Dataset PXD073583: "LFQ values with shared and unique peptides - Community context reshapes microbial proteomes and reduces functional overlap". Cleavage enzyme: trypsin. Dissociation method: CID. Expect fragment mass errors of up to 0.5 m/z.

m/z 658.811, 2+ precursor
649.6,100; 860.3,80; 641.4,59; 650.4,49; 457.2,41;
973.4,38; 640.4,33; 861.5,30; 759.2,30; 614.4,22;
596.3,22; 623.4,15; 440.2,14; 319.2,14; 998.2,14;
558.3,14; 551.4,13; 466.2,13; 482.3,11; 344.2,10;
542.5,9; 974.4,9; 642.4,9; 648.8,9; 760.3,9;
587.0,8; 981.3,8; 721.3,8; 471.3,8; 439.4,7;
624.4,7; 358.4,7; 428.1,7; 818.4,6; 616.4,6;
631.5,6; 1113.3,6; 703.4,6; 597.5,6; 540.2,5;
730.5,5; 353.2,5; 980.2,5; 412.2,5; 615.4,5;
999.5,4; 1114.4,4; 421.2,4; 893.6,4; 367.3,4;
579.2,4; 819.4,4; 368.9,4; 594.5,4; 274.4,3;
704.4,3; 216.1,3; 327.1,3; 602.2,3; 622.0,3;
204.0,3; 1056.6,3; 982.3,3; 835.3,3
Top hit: SGAQITYNYN[Deamidated]GK
ID confidence: 98%
PTMs: deamidation on N10; Chemical formula: C57H85N15O21; Monoisotopic mass: 1315.6044 Da; Matched intensity: 58%; From protein: DUF5722 domain-containing protein (SAMN02745229_02069, A0A1M5Z8L1); Protein's organism: Butyrivibrio fibrisolvens; Neutral mass: 1315.607 Da; Stretches of unproven order: S1-G2, G11-K12
Peak assignments: {"y2": 204.0, "y3": 319.2, "y4": 482.3, "y5": 596.3, "y6": 759.2, "y7": 860.3, "y8": 973.4, "y9(2+)": 551.4, "y10(2+)": 587.0, "b3": 216.1, "b4": 344.2, "b5": 457.2, "b6": 558.3, "b7": 721.3, "b8": 835.3, "y5-NH3": 579.2, "y9-H2O(2+)": 542.5, "b4-NH3": 327.1, "b5-NH3": 440.2, "b6-H2O": 540.2, "b7-H2O": 703.4, "b8-NH3": 818.4, "precursor-H2O(2+)": 649.6, "y6 13C": 760.3, "b8-NH3 13C": 819.4, "y7 13C": 861.5, "y8 13C": 974.4}